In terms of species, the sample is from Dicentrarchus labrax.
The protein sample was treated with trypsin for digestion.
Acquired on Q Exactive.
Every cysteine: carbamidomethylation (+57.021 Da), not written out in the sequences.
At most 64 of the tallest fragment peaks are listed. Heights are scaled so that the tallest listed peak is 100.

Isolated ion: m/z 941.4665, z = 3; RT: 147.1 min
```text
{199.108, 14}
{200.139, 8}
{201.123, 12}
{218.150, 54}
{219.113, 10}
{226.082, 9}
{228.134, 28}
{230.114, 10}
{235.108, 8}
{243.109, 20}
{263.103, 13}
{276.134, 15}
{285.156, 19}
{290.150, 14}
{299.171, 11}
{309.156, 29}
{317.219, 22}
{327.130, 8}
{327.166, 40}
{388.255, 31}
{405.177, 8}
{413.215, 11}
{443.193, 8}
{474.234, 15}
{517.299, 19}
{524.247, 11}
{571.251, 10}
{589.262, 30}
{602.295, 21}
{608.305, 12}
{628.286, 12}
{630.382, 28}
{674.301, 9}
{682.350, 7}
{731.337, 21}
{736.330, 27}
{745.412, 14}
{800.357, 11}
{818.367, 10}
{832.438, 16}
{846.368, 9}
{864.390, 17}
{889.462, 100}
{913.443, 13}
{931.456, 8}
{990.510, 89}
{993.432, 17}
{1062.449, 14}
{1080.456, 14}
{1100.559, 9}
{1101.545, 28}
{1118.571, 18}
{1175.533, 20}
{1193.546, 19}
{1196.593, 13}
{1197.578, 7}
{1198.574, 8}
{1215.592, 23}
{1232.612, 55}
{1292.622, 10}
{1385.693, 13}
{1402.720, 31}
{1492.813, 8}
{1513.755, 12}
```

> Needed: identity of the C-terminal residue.
Lysine, written K.

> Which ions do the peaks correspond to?
218.15 [y(2)], 317.22 [y(3)], 388.26 [y(4)], 517.30 [y(5)], 630.38 [y(6)], 745.41 [y(7)], 832.44 [y(8)], 889.46 [y(9)], 990.51 [y(10)], 1118.57 [y(11)], 1232.61 [y(12)], 1402.72 [y(14)], 263.10 [b(2)], 589.26 [b(5)], 736.33 [b(6)], 864.39 [b(7)], 993.43 [b(8)], 1080.46 [b(9)], 1193.55 [b(10)], 1292.62 [b(11)], 200.14 [y(2)-18], 201.12 [y(2)-17], 1100.56 [y(11)-18], 1101.55 [y(11)-17], 1215.59 [y(12)-17], 1385.69 [y(14)-17], 1513.76 [y(15)-17], 443.19 [b(4)-18], 571.25 [b(5)-18], 1062.45 [b(9)-18], 1175.53 [b(10)-18], 235.11 [a(2)], 199.11 [internal-PT], 228.13 [internal-VQ], 230.11 [internal-TQ], 243.11 [internal-NQ], 276.13 [internal-QF], 285.16 [internal-VQG], 299.17 [internal-QGL], 309.16 [internal-PTQ-18], 327.17 [internal-PTQ], 405.18 [internal-FQE], 413.22 [internal-QGLN], 474.23 [internal-PTQF], 602.30 [internal-PTQFQ], 731.34 [internal-PTQFQE]

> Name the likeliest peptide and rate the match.
FDPTQFQESIVQGLNQTGSDLEAVAK (almost certain, 99%)

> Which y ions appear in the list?
y2, y3, y4, y5, y6, y7, y8, y9, y10, y11, y12 and y14.